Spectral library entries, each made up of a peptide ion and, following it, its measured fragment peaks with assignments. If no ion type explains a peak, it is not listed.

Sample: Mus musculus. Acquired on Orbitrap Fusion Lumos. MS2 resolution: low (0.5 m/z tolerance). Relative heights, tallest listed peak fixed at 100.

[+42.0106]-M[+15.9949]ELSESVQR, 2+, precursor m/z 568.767
161.95 7 a(1)
175.11 33 y(1)
190.04 100 b(1)
286.16 15 y(2)-NH3
303.24 8 y(2)
319.14 25 b(2)
385.22 7 y(3)-NH3
402.24 10 y(3)
415.15 7 b(3)-NH3
489.21 30 y(4)
490.28 8 y(4)+i
618.27 14 y(5)
705.24 61 y(6)
706.23 22 y(6)+i
818.37 22 y(7)
819.29 9 y(7)+i
947.39 49 y(8)
948.38 23 y(8)+i
How sure: confident

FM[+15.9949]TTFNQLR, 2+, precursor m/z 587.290
157.01 34 y(1)-H2O
175.16 95 y(1)
288.12 23 y(2)
295.08 34 b(2)
416.16 23 y(3)
530.22 32 y(4)
677.29 52 y(5)
678.23 20 y(5)+i
778.32 50 y(6)
779.29 23 y(6)+i
879.36 100 y(7)
880.39 48 y(7)+i
How sure: confident

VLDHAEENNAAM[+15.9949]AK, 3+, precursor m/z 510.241
129.14 56 y(1)-H2O
147.11 51 y(1)
183.16 19 y(3)^2
185.13 52 a(2)
200.09 19 y(2)-H2O
218.12 62 y(2)
333.32 16 b(6)^2
348.13 19 y(3)-NH3
365.18 41 y(3)
436.18 100 y(4)
465.25 22 b(4)
507.28 45 y(5)
621.24 18 y(6)
665.23 32 b(6)
How sure: confident

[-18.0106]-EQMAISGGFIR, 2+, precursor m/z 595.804
157.11 7 y(1)-H2O
175.12 27 y(1)
212.11 5 a(2)
222.09 5 b(2)-H2O
223.15 5 b(2)-NH3
240.03 41 b(2)
271.10 7 y(2)-NH3
288.12 6 y(2)
343.14 14 a(3)
371.10 88 b(3)
372.09 16 b(3)+i
417.25 5 y(3)-H2O
418.15 5 y(3)-NH3
435.11 5 y(3)
442.10 18 b(4)
492.26 5 y(4)
549.24 24 y(5)
550.23 5 y(5)+i
619.29 5 y(6)-NH3
636.24 100 y(6)
637.25 31 y(6)+i
681.29 6 b(7)-H2O
749.30 37 y(7)
750.25 16 y(7)+i
820.36 17 y(8)
821.37 7 y(8)+i
903.35 10 b(9)
951.41 5 y(9)
How sure: confident